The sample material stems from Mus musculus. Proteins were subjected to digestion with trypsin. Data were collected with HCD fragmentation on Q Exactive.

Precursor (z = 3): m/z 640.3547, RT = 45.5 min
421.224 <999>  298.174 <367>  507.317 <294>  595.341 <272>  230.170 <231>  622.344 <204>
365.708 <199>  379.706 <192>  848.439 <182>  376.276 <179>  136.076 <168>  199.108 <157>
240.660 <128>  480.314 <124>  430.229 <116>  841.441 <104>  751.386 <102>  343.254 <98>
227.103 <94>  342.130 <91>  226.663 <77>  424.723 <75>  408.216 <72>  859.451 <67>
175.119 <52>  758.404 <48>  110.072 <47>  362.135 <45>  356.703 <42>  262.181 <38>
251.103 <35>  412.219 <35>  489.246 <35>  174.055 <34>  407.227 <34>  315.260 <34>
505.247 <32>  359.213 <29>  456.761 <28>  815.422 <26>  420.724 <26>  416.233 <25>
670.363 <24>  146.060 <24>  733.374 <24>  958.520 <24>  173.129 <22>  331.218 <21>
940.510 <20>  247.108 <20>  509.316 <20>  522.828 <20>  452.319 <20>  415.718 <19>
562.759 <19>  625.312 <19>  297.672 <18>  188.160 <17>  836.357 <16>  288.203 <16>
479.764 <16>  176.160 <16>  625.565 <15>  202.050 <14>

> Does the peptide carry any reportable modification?
Yes. What should be reported: a TMT 6/10/11-plex tag on the N-terminus and a TMT 6/10/11-plex tag on K12.

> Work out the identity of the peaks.
imm H 110.072; imm Y 136.076; PE-CO internal 199.108; PE internal 227.103; tag ion 230.170; b2²⁺ 240.660; b3²⁺ 298.174; a1 315.260; PED internal 342.130; b1 343.254; y1 376.276; b4²⁺ 379.706; y5-H2O²⁺ 415.718; b5-H2O²⁺ 421.224; y5²⁺ 424.723; b5²⁺ 430.229; a2 452.319; b6²⁺ 479.764; b2 480.314; y2 507.317; b3 595.341; y3 622.344; y4-H2O 733.374; y4 751.386; b4 758.404; b5-H2O 841.441; y5 848.439; b5 859.451; b6-H2O 940.510; b6 958.520

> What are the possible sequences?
{"[TMT6plex]-LHDYTVLPEDMK[TMT6plex]": "high"}

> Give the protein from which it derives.
Nebulin-related-anchoring protein (Nrap, Q80XB4), residues 653 to 664.

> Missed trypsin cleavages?
None were missed.